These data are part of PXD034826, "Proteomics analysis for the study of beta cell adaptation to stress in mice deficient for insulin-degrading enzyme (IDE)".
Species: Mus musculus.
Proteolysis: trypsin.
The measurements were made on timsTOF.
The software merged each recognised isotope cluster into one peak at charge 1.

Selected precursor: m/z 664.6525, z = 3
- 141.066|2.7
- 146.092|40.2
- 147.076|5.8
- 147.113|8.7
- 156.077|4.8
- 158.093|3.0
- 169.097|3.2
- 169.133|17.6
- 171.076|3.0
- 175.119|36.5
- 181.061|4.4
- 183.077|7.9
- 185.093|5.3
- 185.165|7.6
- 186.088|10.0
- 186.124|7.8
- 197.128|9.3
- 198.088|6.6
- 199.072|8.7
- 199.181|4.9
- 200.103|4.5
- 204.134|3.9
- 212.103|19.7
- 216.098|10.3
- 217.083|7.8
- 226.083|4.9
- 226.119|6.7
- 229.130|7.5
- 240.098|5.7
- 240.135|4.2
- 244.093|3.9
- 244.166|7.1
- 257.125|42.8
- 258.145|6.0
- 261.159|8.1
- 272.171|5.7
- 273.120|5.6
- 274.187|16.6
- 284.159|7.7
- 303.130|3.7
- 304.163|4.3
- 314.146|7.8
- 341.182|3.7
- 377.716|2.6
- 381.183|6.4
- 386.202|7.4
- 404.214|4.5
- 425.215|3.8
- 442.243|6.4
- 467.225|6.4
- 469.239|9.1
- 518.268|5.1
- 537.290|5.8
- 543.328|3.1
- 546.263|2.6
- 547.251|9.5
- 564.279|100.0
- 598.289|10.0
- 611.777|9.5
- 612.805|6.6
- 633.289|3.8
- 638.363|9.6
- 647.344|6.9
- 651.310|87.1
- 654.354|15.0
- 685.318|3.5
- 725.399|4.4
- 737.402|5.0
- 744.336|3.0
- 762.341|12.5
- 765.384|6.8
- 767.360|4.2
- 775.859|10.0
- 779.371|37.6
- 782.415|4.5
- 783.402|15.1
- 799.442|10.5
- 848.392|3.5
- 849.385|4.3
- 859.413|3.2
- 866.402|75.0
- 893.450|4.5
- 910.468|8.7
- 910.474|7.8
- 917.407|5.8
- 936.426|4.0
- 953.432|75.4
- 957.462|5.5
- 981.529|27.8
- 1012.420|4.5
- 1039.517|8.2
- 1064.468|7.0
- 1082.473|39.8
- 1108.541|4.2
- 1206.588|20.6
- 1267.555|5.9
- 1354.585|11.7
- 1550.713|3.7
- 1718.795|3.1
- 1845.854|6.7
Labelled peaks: 175.119 -> y1 +R, 304.163 -> y2 +E, 467.225 -> y3 +Y, 564.279 -> y4 +P, 651.310 -> y5 +S, 779.371 -> y6 +Q, 866.402 -> y7 +S, 953.432 -> y8 +S, 1082.473 -> y9 +E, 1267.555 -> y11 +GQ, 1354.585 -> y12 +S, 1550.713 -> y14 +PV, 775.859 -> y14(2+), 257.125 -> b2 +[Carbamidomethyl]-AQ, 314.146 -> b3 +G, 442.243 -> b4 +K, 638.363 -> b6 +PV, 725.399 -> b7 +S, 782.415 -> b8 +G, 910.474 -> b9 +Q, 1039.517 -> b10 +E, 158.093 -> y1-17, 546.263 -> y4-18, 547.251 -> y4-17, 762.341 -> y6-17, 381.183 -> y6-18(2+), 848.392 -> y7-18, 1064.468 -> y9-18, 1718.795 -> y16-17, 859.413 -> y16-18(2+), 240.098 -> b2-17, 425.215 -> b4-17, 765.384 -> b8-17, 893.450 -> b9-17, 1108.541 -> b11-18, 598.289 -> b12-18(2+), 229.130 -> a2, 169.133 -> int(PV-28), 185.093 -> int(SP), 186.088 -> int(QG), 186.124 -> int(GK), 197.128 -> int(PV), 198.088 -> int(SQ-18), 199.072 -> int(ES-18), 216.098 -> int(SQ), 217.083 -> int(ES), 273.120 -> int(SGQ), 284.159 -> int(PVS), 303.130 -> int(SSQ), 341.182 -> int(PVSG), 469.239 -> int(PVSGQ)
Candidate: [Carbamidomethyl]-AQGKPVSGQESSQSPYER (favoured, 70%) or something unlisted (outside chance, 30%)